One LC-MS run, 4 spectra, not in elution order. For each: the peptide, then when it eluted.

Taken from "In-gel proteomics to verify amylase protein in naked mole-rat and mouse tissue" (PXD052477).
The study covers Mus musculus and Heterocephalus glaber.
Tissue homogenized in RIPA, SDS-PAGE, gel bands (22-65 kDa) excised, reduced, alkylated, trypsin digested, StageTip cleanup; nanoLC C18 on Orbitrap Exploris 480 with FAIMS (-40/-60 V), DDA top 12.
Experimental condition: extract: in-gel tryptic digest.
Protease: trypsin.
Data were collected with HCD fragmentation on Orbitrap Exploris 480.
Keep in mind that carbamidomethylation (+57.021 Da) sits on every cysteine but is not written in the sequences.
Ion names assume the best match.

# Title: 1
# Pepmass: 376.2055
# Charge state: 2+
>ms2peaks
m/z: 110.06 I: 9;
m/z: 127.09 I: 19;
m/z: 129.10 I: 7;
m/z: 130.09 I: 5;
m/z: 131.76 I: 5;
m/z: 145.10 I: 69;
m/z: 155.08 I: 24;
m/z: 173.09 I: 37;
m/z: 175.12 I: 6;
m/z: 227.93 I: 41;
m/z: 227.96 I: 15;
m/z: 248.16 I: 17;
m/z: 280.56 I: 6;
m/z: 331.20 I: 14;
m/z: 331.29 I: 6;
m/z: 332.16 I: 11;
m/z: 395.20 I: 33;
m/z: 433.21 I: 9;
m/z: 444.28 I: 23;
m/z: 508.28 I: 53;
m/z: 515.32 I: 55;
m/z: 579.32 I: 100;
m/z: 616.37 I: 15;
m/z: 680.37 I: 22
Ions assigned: y1-H2O at 129.10, y1-NH3 at 130.09, a2 at 145.10, b2-H2O at 155.08, b2 at 173.09, y2 at 248.16, y3-CH4SO at 331.20, int ALM[+15.9949] at 332.16, y3 at 395.20, int TALM[+15.9949] at 433.21, y4-CH4SO at 444.28, y4 at 508.28, y5-CH4SO at 515.32, y5 at 579.32, y6-CH4SO at 616.37, y6 at 680.37
Putative peptide: ATALM[+15.9949]TK [0.99]
Recorded at 11.3 min

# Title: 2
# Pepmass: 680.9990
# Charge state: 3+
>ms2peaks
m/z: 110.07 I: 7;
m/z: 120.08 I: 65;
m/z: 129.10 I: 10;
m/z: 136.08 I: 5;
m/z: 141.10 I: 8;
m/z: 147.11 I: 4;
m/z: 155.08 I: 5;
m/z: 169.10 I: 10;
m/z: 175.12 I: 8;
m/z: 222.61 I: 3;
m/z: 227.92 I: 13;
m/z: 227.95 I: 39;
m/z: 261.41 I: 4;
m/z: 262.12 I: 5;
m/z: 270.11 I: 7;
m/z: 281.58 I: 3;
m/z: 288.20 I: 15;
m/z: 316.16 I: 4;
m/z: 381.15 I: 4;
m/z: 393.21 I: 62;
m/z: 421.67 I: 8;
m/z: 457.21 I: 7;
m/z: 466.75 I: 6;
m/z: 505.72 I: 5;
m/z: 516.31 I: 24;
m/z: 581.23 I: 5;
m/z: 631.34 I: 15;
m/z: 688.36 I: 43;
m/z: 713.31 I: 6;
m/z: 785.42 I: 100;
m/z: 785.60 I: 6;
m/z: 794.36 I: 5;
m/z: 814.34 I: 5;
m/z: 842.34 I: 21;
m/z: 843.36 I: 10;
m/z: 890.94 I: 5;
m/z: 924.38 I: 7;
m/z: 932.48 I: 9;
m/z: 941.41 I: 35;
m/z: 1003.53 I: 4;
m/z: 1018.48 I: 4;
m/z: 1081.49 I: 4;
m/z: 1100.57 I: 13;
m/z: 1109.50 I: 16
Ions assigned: imm H at 110.07, imm F at 120.08, int PA-CO at 141.10, int PG at 155.08, int PA at 169.10, y1 at 175.12, b2 at 262.12, int PGD at 270.11, y2 at 288.20, int PAF at 316.16, int ENH at 381.15, y7^2+ at 393.21, b7^2+ at 421.67, y8^2+ at 466.75, y4 at 516.31, y5 at 631.34, y6 at 688.36, b6 at 713.31, y7 at 785.42, a7 at 814.34, b7 at 842.34, b8-NH3 at 924.38, y8 at 932.48, b8 at 941.41, y9 at 1003.53, y10 at 1100.57, b10 at 1109.50
Putative peptide: FNAENHEVPAFPGDVEIR [0.99]
Recorded at 41.8 min

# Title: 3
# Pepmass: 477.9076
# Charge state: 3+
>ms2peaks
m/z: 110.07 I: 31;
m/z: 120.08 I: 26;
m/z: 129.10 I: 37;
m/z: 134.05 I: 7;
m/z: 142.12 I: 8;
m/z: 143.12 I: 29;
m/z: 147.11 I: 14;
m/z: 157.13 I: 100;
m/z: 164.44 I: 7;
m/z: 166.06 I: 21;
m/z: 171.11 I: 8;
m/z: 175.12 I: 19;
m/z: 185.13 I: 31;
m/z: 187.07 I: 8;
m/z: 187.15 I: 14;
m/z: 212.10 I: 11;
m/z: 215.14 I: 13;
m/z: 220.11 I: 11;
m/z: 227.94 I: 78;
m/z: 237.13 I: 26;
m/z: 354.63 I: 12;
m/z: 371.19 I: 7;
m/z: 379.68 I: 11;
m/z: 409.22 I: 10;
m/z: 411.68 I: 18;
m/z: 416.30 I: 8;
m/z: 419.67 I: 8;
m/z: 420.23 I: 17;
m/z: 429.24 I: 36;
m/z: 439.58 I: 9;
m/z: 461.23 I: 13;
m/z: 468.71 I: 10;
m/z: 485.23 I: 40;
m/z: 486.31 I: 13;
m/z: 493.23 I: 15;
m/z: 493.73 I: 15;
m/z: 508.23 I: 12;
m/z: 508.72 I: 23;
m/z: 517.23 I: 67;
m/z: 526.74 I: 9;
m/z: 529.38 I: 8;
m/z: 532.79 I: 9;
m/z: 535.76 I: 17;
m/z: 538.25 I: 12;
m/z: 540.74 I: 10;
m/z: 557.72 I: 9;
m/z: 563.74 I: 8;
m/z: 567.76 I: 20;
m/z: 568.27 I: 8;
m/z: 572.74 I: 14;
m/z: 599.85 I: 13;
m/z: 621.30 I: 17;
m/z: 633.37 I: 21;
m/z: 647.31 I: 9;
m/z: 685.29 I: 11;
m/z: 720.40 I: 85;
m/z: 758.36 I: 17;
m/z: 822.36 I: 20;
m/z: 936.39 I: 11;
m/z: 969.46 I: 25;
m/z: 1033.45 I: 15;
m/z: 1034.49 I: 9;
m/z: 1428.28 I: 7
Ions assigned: imm H at 110.07, imm F at 120.08, a2 at 157.13, y1 at 175.12, b2 at 185.13, y6-CH4SO^2+ at 379.68, y3 at 409.22, y6^2+ at 411.68, y7^2+ at 468.71, y8-CH4SO^2+ at 485.23, y8-H2O^2+ at 508.23, y8-NH3^2+ at 508.72, y8^2+ at 517.23, y9-CH4SO^2+ at 535.76, y4 at 538.25, y9^2+ at 567.76, y5-CH4SO at 621.30, y5 at 685.29, y6-CH4SO at 758.36, y6 at 822.36, y7 at 936.39, y8-CH4SO at 969.46, y8 at 1033.45
Putative peptide: AILTPNHM[+15.9949]EFSR [0.99]
Recorded at 28.9 min

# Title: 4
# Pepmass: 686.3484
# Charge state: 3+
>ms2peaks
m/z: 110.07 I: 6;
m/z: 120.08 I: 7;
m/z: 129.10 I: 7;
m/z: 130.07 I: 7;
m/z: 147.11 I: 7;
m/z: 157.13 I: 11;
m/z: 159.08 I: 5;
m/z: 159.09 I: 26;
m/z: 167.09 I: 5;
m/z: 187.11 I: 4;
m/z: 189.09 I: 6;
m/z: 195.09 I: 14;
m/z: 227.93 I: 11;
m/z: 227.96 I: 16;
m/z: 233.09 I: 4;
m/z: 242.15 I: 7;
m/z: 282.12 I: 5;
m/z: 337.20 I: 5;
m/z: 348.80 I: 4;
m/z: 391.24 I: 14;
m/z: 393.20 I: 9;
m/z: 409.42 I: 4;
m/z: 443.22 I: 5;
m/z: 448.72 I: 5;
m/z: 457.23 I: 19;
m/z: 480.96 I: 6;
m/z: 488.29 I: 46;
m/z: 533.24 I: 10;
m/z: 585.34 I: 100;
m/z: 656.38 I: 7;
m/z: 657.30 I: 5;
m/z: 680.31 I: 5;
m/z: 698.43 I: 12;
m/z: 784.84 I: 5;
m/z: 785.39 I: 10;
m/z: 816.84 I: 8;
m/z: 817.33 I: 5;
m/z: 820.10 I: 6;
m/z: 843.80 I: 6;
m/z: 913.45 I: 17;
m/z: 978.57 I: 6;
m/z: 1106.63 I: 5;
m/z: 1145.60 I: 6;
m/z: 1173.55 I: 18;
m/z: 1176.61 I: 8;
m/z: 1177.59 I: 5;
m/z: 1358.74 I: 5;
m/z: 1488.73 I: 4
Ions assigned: imm H at 110.07, imm F at 120.08, y1-H2O at 129.10, y1 at 147.11, imm W at 159.09, b3 at 337.20, y3 at 391.24, b7^2+ at 393.20, b8-NH3^2+ at 448.72, b8^2+ at 457.23, y4 at 488.29, y5 at 585.34, b11^2+ at 680.31, y6 at 698.43, b7 at 785.39, b8 at 913.45, b10 at 1173.55
Putative peptide: KAHFSDVQMEWLPPPFK [0.99]
Recorded at 46.6 min